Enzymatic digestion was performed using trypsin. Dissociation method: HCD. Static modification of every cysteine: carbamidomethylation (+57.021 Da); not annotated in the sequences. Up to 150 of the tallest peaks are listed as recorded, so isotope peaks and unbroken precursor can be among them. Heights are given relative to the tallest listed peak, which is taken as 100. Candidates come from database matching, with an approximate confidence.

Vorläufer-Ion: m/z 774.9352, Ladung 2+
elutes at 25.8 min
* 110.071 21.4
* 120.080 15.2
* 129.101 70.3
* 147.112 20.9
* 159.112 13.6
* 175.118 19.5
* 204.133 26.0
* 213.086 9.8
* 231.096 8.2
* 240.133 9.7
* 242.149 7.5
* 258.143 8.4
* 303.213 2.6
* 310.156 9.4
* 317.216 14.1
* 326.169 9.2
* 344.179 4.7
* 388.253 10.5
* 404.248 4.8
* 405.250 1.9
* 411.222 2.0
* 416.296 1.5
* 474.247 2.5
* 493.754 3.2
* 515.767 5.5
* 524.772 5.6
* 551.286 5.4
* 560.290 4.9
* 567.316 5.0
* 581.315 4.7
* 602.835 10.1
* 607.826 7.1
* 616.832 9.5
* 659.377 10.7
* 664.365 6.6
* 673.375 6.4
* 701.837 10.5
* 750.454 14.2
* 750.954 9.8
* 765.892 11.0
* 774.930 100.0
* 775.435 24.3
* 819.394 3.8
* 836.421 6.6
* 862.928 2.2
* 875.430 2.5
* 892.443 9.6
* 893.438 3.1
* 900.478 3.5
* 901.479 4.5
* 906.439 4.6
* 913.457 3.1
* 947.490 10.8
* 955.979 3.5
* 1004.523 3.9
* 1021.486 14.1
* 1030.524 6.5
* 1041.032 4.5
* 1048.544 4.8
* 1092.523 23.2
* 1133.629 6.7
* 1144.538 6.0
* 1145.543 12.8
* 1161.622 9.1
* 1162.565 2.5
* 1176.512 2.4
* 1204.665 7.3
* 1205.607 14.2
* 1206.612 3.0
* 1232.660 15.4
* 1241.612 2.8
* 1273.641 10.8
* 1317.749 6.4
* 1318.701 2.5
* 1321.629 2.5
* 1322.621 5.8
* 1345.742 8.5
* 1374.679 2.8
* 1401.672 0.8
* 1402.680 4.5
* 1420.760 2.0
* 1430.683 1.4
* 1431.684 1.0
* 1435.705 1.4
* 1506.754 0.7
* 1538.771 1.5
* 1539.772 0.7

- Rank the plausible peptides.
  FTLRDEGKTIAIGK
Certainty: 99%
Alternatives: -

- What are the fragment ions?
  147.112 y1 +K, 204.133 y2 +G, 317.216 y3 +I, 388.253 y4 +A, 819.394 b7, 947.490 b8 +K, 474.247 b8^2, 1048.544 b9 +T, 524.772 b9^2, 1161.622 b10 +I, 581.315 b10^2, 1232.660 b11 +A, 616.832 b11^2, 1345.742 b12 +I, 673.375 b12^2, 129.101 y1-H2O, 1030.524 b9-H2O, 515.767 b9-H2O^2, 607.826 b11-H2O^2, 664.365 b12-H2O^2, 1133.629 a10, 1204.665 a11, 1317.749 a12, 242.149 int AIG, 120.080 imm(F)

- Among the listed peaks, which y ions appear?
  y1, y2, y3 and y4.

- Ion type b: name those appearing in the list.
  b7, b8, b9, b10, b11 and b12.

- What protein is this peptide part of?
  Eukaryotic peptide chain release factor GTP-binding subunit ERF3B (GSPT2, Q8IYD1), residues 606 to 619; number of other genes with the same peptide: 1.